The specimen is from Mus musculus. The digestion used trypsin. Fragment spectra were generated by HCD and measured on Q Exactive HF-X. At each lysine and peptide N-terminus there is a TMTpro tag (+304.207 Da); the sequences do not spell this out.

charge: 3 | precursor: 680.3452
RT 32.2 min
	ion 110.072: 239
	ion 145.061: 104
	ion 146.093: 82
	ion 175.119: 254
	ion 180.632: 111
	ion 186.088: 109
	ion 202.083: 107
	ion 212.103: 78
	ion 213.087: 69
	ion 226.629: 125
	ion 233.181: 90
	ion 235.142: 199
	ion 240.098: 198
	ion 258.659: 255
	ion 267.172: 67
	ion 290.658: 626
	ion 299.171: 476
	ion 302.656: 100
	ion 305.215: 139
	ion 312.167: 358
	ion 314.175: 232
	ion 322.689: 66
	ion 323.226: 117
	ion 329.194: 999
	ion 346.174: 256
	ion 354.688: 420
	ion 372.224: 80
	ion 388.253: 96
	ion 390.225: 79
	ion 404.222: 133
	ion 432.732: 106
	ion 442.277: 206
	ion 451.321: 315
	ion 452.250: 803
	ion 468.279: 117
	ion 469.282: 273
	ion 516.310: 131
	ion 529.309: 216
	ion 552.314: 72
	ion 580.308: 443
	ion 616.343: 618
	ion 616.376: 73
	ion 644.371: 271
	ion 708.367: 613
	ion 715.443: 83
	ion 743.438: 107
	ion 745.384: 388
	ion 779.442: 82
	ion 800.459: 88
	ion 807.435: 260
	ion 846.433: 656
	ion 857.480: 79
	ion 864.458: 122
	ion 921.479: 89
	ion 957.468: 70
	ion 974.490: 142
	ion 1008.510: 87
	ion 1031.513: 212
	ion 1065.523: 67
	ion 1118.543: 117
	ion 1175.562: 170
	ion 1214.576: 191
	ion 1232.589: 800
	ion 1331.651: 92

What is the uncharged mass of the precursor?
2038.014 Da, the result of (m/z minus 1.00728) times 3.

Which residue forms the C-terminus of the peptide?
R, that is, arginine.

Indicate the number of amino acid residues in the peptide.
17 amino acid residues.

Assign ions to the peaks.
y1 +R: 175.119
y3 +PG: 329.194
y4 +L: 442.277
y5 +S: 529.309
y6 +S: 616.343
y7 +E: 745.384
y8 +T: 846.433
y9 +Q: 974.490
y10 +G: 1031.513
y11 +S: 1118.543
y12 +G: 1175.562
y13 +G: 1232.589
y14 +V: 1331.651
b1 +M(ox): 452.250
b2 +Q: 580.308
b3 +Q: 708.367
b4 +V: 807.435
b5 +G: 864.458
b6 +G: 921.479
b7 +S: 1008.510
b8 +G: 1065.523
y3-NH3: 312.167
y9-NH3: 957.468
y13-H2O: 1214.576
b2-CH4SO: 516.310
b3-CH4SO: 644.371
b4-CH4SO: 743.438
b5-CH4SO: 800.459
b6-CH4SO: 857.480
a2: 552.314
a4: 779.442
GS internal: 145.061
GQ internal: 186.088
GGS internal: 202.083
intact tag: 305.215

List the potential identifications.
- M(ox)QQVGGSGQTESSLPGR (0.99)